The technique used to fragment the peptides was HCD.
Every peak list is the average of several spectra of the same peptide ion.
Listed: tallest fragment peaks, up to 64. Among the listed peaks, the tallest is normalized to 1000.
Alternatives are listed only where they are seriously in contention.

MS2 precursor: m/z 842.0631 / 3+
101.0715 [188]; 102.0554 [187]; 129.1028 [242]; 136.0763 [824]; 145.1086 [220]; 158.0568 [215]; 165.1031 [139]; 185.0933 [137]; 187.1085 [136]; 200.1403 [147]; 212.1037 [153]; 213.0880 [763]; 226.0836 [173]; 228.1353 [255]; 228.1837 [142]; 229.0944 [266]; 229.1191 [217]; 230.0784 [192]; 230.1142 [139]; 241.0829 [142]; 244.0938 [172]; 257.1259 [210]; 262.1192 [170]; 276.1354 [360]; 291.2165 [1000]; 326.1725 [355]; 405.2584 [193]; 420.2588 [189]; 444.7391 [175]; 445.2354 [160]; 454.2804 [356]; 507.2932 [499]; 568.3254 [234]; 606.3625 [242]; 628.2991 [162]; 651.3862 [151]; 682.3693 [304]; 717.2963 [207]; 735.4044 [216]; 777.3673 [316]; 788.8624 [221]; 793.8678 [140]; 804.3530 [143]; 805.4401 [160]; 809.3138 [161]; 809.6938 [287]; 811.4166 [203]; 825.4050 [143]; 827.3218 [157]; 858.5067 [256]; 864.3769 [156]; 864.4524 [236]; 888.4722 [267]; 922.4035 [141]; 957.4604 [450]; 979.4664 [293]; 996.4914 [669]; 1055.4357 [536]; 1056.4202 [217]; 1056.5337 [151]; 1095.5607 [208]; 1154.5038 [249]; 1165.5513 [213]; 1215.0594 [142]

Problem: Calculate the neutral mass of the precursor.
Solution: Using (m/z − 1.00728) × 3, the mass is 2523.167 Da.

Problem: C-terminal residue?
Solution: That is lysine (K).

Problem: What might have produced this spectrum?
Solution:
- [+144.1021]-WNS[+79.9663]NTIDVFQVGQENNYK[+144.1021]	very high

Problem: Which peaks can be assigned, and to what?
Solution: {"291.2165": "y1", "136.0763": "immonium Y", "996.4914": "y7", "1055.4357": "b7", "957.4604": "b7-H3PO4", "454.2804": "y2", "682.3693": "y4", "979.4664": "y7-NH3", "1154.5038": "b8", "568.3254": "y3", "145.1086": "whole tag", "1095.5607": "y8", "811.4166": "y5", "101.0715": "immonium Q", "102.0554": "immonium E", "628.2991": "b4-H3PO4", "809.3138": "b5-H2O", "445.2354": "b2", "827.3218": "b5", "1056.5337": "b8-H3PO4", "922.4035": "b6-H2O"}

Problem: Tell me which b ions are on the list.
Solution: b2, b5, b7 and b8.

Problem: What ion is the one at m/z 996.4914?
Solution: The signal at m/z 996.4914 corresponds to y7, namely the last 7 residues (GQENNYK), charge 1+.

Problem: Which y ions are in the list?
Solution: y1, y2, y3, y4, y5, y7 and y8.